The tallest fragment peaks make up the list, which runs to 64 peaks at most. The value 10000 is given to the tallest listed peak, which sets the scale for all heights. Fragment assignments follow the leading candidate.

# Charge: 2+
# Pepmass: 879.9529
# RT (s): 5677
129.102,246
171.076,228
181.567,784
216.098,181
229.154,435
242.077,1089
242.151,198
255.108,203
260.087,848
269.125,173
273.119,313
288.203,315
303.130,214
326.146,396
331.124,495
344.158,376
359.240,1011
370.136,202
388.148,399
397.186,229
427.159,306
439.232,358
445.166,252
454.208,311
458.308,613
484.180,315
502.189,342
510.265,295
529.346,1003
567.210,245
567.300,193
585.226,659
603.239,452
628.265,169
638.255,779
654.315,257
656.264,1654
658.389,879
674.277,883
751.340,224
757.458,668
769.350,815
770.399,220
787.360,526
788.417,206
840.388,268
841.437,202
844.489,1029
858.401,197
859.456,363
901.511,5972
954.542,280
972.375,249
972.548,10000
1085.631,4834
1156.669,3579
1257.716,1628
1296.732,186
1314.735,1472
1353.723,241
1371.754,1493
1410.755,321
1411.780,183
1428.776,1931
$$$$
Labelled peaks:
* 288.203 = y2 +RL
* 359.240 = y3 +A
* 458.308 = y4 +V
* 529.346 = y5 +A
* 658.389 = y6 +E
* 757.458 = y7 +V
* 844.489 = y8 +S
* 901.511 = y9 +G
* 972.548 = y10 +A
* 1085.631 = y11 +I
* 1156.669 = y12 +A
* 1257.716 = y13 +T
* 1314.735 = y14 +G
* 1371.754 = y15 +G
* 1428.776 = y16 +G
* 260.087 = b3 +DSG
* 331.124 = b4 +A
* 388.148 = b5 +G
* 445.166 = b6 +G
* 502.189 = b7 +G
* 603.239 = b8 +T
* 674.277 = b9 +A
* 787.360 = b10 +I
* 858.401 = b11 +A
* 954.542 = y10-H2O
* 1296.732 = y14-H2O
* 242.077 = b3-H2O
* 370.136 = b5-H2O
* 427.159 = b6-H2O
* 484.180 = b7-H2O
* 585.226 = b8-H2O
* 656.264 = b9-H2O
* 769.350 = b10-H2O
* 840.388 = b11-H2O
* 303.130 = a4
* 216.098 = int(SGA)
* 242.151 = int(IAG)
* 273.119 = int(SGAG)
Leading candidate: DSGAGGGTAIAGSVEAVARL
Estimated probability: 0.99
Formula: C72H123N23O28; Precursor mass error: +0.3 ppm; Intensity explained: 86%; Protein: Phospholysine phosphohistidine inorganic pyrophosphate phosphatase (LHPP, Q9H008); Organism: Homo sapiens

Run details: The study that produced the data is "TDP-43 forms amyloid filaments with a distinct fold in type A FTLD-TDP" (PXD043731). In terms of species, the sample is from Homo sapiens. The digestion used chymotrypsin. Data were collected with HCD fragmentation on Orbitrap Eclipse.